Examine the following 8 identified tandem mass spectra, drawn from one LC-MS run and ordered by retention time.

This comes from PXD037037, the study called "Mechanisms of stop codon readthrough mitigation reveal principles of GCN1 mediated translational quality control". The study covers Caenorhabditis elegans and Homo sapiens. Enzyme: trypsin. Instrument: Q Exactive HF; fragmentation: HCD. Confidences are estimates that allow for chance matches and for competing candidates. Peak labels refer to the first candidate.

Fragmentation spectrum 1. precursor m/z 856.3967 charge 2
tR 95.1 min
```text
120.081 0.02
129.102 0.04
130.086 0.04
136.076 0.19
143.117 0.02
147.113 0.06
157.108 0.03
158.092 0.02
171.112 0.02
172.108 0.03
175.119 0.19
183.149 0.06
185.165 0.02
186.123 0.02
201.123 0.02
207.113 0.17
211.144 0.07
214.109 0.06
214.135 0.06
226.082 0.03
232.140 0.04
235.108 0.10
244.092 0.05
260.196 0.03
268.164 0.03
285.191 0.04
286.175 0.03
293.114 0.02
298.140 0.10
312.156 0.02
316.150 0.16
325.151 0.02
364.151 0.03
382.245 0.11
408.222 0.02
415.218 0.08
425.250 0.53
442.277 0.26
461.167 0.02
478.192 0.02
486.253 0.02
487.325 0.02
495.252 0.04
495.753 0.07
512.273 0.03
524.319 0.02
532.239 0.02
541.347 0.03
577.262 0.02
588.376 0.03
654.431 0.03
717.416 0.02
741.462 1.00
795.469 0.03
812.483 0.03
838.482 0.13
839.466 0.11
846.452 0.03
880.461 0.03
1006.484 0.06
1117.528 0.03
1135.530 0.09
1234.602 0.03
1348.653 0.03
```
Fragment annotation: 147.11 (y1+), 260.20 (y2+), 487.33 (y4+), 588.38 (y5+), 717.42 (y6+), 846.45 (y7+), 1006.48 (y8+), 1135.53 (y9+), 1234.60 (y10+), 1348.65 (y11+), 235.11 (b2+), 364.15 (b3+), 478.19 (b4+), 577.26 (b5+), 129.10 (y1-H2O+), 130.09 (y1-NH3+), 415.22 (y7-NH3++), 1117.53 (y9-H2O+), 461.17 (b4-NH3+), 207.11 (a2+), 136.08 (immonium Y)
Putative peptide: AYENVEC(+57.02)EETNLLK (secure)
Calculated monoisotopic mass: 1710.7771 Da; Mass error: +1.0 ppm; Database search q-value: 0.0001

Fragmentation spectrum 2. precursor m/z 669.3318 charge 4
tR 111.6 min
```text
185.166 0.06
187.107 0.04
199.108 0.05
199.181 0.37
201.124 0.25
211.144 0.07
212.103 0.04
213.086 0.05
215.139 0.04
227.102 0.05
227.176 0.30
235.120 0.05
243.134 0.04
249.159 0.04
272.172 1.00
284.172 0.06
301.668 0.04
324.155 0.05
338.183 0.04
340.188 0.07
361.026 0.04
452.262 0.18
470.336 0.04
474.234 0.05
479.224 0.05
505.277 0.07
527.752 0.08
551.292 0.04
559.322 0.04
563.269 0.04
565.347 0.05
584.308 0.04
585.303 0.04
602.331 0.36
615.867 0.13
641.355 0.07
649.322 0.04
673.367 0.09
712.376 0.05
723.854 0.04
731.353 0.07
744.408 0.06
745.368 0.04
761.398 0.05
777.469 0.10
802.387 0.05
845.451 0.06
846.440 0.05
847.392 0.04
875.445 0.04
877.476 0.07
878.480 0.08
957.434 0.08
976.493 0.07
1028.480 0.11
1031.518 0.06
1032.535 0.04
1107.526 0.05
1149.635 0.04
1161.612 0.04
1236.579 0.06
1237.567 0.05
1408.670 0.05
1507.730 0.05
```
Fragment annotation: 284.17 (y2+), 452.26 (y4+), 565.35 (y5+), 712.38 (y6+), 875.45 (y7+), 976.49 (y8+), 1107.53 (y9+), 1236.58 (y10+), 723.85 (y12++), 201.12 (b2+), 338.18 (y3-NH3+)
Putative peptide: TVAPDARQYPEPIEMTYM(+15.99)LPAHK (probable)
Calculated monoisotopic mass: 2673.2931 Da; Mass error: +1.9 ppm; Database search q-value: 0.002
Probably mixed in: ILSLHVNPTGETAAPPNFK, 3+, precursor 669.36. Ions: 227.18 (b2+), 505.28 (y4+), 602.33 (y5+), 673.37 (y6+), 744.41 (y7+), 845.45 (y8+), 1031.52 (y10+)

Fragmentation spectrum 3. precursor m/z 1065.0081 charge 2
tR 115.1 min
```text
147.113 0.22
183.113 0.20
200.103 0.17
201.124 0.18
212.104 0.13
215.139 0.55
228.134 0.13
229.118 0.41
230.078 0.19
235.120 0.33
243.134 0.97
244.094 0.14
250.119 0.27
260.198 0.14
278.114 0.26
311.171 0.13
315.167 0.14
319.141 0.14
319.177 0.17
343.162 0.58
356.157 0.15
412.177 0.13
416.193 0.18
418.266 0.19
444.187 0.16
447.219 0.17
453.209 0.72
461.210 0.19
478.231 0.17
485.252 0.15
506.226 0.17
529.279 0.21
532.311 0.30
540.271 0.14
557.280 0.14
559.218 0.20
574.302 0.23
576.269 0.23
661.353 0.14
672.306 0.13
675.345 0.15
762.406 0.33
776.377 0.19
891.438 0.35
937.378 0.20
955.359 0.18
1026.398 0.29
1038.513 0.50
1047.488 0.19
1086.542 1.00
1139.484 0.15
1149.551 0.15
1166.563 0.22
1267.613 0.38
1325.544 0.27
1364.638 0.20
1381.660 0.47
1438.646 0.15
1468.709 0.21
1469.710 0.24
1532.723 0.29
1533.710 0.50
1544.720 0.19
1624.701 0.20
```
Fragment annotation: 147.11 (y1+), 260.20 (y2+), 418.27 (y4+), 532.31 (y5+), 661.35 (y6+), 762.41 (y7+), 891.44 (y8+), 1038.51 (y9+), 1166.56 (y10+), 1267.61 (y11+), 1381.66 (y12+), 1544.72 (y13+), 243.13 (b2+), 1149.55 (y10-NH3+), 1364.64 (y12-NH3+), 215.14 (a2+), 343.16 (int(LDN)), 506.23 (int(LDNY))
Putative peptide: LELDNYNTQFETENSALK (secure)
Calculated monoisotopic mass: 2127.9960 Da; Mass error: +2.6 ppm; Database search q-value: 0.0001

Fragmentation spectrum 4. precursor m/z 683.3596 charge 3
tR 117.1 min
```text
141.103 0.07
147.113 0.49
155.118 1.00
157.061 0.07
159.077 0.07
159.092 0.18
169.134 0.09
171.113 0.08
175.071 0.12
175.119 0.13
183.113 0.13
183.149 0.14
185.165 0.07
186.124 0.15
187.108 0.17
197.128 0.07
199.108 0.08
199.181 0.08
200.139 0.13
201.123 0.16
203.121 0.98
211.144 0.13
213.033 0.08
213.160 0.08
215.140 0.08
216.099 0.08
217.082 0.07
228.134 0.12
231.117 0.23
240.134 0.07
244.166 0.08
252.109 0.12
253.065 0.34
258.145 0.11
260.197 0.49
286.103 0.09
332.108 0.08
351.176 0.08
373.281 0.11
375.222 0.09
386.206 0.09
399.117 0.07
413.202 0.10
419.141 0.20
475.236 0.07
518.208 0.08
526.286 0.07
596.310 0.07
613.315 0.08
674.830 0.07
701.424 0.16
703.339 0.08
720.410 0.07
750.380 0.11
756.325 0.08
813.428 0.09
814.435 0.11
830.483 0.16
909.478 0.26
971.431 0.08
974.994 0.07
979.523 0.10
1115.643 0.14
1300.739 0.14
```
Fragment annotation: 147.11 (y1+), 260.20 (y2+), 373.28 (y3+), 1300.74 (y12+), 909.48 (y17++), 974.99 (y18++), 231.12 (b2+), 203.12 (a2+), 240.13 (int(GTV-H2O)), 258.15 (int(GTV)), 332.11 (int(SED)), 386.21 (int(GTVQ)), 419.14 (int(SSED))
Putative peptide: VMSSEDVGKDEGTVQLLLK (probable)
Calculated monoisotopic mass: 2047.0507 Da; Mass error: +3.0 ppm; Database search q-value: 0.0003

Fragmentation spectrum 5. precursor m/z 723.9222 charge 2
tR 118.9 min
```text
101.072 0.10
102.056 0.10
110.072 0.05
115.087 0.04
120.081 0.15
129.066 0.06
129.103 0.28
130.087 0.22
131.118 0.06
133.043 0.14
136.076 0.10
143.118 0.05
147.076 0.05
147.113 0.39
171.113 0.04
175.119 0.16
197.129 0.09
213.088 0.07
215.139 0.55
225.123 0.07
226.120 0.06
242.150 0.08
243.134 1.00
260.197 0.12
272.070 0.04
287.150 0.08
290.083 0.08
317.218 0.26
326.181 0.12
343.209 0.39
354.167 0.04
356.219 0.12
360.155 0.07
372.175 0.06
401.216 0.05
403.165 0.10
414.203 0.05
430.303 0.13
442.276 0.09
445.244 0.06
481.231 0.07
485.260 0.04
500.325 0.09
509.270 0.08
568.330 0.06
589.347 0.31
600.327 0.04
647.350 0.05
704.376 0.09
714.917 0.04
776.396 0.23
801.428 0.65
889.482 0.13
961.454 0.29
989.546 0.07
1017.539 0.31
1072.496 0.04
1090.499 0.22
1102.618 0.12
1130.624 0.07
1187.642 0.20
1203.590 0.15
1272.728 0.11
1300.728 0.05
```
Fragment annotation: 147.11 (y1+), 260.20 (y2+), 317.22 (y3+), 430.30 (y4+), 647.35 (b5+), 776.40 (b6+), 889.48 (b7+), 445.24 (b7++), 1017.54 (b8+), 509.27 (b8++), 1130.62 (b9+), 1187.64 (b10+), 1300.73 (b11+), 129.10 (y1-H2O+), 130.09 (y1-NH3+), 287.15 (b2-NH3+), 989.55 (a8+), 1272.73 (a11+), 714.92 (precursor-H2O++), 356.22 (int(IEL)), 101.07 (immonium Q), 102.06 (immonium E), 120.08 (immonium F)
Putative peptide: FRETIELQIGLK (secure)
Calculated monoisotopic mass: 1445.8242 Da; Mass error: +3.9 ppm; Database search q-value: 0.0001

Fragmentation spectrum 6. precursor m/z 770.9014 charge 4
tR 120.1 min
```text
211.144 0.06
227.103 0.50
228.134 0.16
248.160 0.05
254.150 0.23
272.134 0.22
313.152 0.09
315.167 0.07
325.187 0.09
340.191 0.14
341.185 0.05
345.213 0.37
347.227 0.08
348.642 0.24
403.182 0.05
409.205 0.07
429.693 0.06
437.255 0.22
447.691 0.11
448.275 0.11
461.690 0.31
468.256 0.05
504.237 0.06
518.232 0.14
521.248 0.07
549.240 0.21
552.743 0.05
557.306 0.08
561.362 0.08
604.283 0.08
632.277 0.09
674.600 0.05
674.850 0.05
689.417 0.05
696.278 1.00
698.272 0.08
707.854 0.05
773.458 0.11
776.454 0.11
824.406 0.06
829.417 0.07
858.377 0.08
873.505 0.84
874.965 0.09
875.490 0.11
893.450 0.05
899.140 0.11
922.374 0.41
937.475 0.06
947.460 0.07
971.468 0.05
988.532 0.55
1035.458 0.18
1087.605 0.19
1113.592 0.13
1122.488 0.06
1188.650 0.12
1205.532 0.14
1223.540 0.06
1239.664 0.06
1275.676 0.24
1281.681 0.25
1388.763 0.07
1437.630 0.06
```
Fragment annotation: 248.16 (y2+), 345.21 (y3+), 773.46 (y7+), 1113.59 (y10+), 557.31 (y10++), 1281.68 (y12+), 874.97 (y16++), 899.14 (y24+++), 254.15 (b3-H2O+)
Putative peptide: ASINPLNNELEHPNQKPAPDQPFALPTK (probable)
Calculated monoisotopic mass: 3079.5727 Da; Mass error: +1.2 ppm; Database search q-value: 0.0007
Probably mixed in: RDNYM(+15.99)PEISTVDPSQLTSIK, 3+, precursor 770.72. Ions: 272.13 (b2+), 347.23 (y3+), 448.28 (y4+), 549.24 (b4+), 561.36 (y5+), 689.42 (y6+), 696.28 (b5+), 776.45 (y7+), 873.51 (y8+), 922.37 (b7+), 988.53 (y9+), 1035.46 (b8+), 1087.61 (y10+), 1122.49 (b9+), 1188.65 (y11+), 1223.54 (b10+), 1275.68 (y12+), 1388.76 (y13+), 1437.63 (b12+)

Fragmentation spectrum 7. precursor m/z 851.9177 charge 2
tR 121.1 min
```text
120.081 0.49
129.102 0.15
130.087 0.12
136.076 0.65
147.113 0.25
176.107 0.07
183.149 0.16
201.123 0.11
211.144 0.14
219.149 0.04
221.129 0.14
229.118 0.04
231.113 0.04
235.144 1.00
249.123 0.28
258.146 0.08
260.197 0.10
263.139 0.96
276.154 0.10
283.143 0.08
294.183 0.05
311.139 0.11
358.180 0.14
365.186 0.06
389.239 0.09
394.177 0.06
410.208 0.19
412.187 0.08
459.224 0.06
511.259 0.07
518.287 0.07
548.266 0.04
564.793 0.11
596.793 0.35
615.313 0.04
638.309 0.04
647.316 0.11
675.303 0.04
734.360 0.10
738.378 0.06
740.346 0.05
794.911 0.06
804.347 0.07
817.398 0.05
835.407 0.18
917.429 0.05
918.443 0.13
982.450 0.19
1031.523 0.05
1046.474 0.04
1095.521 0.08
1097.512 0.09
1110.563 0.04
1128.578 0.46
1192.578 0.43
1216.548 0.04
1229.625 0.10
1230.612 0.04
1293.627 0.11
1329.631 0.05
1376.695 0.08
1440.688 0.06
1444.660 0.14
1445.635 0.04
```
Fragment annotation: 147.11 (y1+), 276.15 (y2+), 389.24 (y3+), 518.29 (y4+), 647.32 (y5+), 734.36 (y6+), 835.41 (y7+), 982.45 (y8+), 1095.52 (y9+), 548.27 (y9++), 1192.58 (y10+), 596.79 (y10++), 1293.63 (y11+), 1440.69 (y12+), 263.14 (b2+), 410.21 (b3+), 511.26 (b4+), 129.10 (y1-H2O+), 130.09 (y1-NH3+), 258.15 (y2-H2O+), 817.40 (y7-H2O+), 918.44 (y8-CH4SO+), 1031.52 (y9-CH4SO+), 1128.58 (y10-CH4SO+), 564.79 (y10-CH4SO++), 1229.63 (y11-CH4SO+), 638.31 (y11-H2O++), 1376.70 (y12-CH4SO+), 235.14 (a2+), 183.15 (int(PL-CO)), 211.14 (int(PL)), 221.13 (int(FT-CO)), 231.11 (int(FT-H2O)), 249.12 (int(FT)), 283.14 (int(YF-CO)), 311.14 (int(YF)), 358.18 (int(PLM(+15.99))), 394.18 (int(YFT-H2O)), 412.19 (int(YFT)), 459.22 (int(TPLM(+15.99))), 675.30 (int(PLM(+15.99)TSE)), 120.08 (immonium F), 136.08 (immonium Y)
Putative peptide: VYFTPLM(+15.99)TSEELEK (secure)
Calculated monoisotopic mass: 1701.8171 Da; Mass error: +2.2 ppm; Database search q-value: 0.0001

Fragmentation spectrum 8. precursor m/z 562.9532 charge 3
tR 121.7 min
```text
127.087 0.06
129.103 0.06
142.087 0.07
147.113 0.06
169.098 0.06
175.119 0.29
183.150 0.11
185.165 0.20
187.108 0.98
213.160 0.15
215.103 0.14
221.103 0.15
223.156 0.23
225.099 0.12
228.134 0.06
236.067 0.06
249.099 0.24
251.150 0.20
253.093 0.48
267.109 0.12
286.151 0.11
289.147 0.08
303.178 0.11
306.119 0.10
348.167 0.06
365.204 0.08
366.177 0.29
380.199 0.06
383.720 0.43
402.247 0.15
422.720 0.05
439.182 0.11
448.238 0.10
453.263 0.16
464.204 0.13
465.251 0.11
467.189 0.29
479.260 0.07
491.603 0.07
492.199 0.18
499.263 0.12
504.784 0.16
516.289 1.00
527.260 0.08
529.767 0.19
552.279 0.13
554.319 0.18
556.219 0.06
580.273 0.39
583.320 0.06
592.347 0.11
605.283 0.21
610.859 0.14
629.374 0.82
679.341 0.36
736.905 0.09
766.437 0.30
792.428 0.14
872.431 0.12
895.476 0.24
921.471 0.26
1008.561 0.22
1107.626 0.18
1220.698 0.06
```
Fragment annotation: 147.11 (y1+), 583.32 (y5+), 872.43 (y8+), 249.10 (b2+), 306.12 (b3+), 492.20 (b4+), 605.28 (b5+), 129.10 (y1-H2O+), 221.10 (a2+), 464.20 (a4+)
Putative peptide: (-17.03)-QHGWLPISAMHEVAK (probable)
Calculated monoisotopic mass: 1685.8348 Da; Mass error: +1.8 ppm; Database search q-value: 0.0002